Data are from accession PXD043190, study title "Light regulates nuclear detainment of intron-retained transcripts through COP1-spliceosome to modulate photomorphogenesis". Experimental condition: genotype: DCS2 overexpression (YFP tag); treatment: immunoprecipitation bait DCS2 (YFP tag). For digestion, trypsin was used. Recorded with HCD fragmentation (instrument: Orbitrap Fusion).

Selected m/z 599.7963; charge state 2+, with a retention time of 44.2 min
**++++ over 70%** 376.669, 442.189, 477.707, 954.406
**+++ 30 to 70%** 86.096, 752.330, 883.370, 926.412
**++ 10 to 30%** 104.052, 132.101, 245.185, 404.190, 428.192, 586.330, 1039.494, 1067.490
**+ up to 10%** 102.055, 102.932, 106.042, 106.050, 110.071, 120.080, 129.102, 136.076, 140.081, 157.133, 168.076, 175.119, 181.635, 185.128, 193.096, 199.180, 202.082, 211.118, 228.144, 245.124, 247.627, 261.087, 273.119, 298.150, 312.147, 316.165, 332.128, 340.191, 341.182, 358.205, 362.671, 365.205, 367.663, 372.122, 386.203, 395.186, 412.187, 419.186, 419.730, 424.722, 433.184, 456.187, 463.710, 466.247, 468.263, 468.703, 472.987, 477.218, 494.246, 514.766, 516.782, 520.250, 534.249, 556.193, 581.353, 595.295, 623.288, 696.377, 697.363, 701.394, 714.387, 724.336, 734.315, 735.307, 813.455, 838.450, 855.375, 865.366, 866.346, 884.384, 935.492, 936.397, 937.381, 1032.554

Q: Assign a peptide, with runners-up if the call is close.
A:
- ARHEEEMALL [0.99]

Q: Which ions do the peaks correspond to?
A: L/I immonium = 86.096, E immonium = 102.055, M immonium = 104.052, H immonium = 110.071, y1 = 132.101, int(AL-CO) = 157.133, int(AL) = 185.128, b2-NH3 = 211.118, b2 = 228.144, y2 = 245.185, int(EM) = 261.087, b5++ = 312.147, int(EMA) = 332.128, b3 = 365.205, b6-H2O++ = 367.663, b6++ = 376.669, b7-H2O++ = 433.184, b7++ = 442.189, a4 = 466.247, b8-H2O++ = 468.703, b4-NH3 = 477.218, b8++ = 477.707, b4 = 494.246, b9++ = 534.249, a5 = 595.295, b5 = 623.288, a6 = 724.336, b6-H2O = 734.315, b6-NH3 = 735.307, b6 = 752.330, a7 = 855.375, b7-H2O = 865.366, b7-NH3 = 866.346, b7 = 883.370, a8 = 926.412, b8-H2O = 936.397, b8-NH3 = 937.381, b8 = 954.406, a9 = 1039.494, b9 = 1067.490

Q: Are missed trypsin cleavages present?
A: Cleavage did not occur after R2; the total is 1.